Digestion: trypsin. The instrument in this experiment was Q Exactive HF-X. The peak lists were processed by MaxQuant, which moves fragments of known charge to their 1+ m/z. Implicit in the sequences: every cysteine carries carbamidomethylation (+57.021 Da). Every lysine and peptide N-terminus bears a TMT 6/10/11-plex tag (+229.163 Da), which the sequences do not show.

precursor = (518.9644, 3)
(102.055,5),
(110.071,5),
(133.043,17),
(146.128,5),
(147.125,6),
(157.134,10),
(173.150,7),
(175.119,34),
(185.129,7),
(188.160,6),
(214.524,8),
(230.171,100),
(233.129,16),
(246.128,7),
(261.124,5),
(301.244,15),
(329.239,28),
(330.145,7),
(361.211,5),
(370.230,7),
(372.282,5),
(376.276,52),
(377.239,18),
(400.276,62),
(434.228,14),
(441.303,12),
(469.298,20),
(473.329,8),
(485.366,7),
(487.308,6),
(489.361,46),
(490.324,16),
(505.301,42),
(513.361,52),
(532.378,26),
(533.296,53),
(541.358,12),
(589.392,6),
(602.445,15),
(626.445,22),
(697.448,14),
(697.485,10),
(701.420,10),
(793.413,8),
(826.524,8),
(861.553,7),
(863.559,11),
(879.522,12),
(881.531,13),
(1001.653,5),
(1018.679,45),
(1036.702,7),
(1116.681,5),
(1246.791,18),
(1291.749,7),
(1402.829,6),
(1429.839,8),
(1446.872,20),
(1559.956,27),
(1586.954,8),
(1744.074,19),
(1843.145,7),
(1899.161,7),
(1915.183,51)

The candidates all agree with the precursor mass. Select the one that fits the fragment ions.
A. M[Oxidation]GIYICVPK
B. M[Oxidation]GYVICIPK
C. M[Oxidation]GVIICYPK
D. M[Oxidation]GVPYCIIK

Choose D, M[Oxidation]GVPYCIIK. The matched b and y ions number 3 for A, 3 for B, 4 for C and 6 for D.

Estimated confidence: almost certain
Labelled peaks: 230.171 is cleaved tag, 533.296 is b3, 376.276 is y1, 489.361 is y2, 505.301 is a3, 469.298 is b3-64, 133.043 is imm(C(cam)), 602.445 is y3, 434.228 is b2, 793.413 is b5, 370.230 is b2-64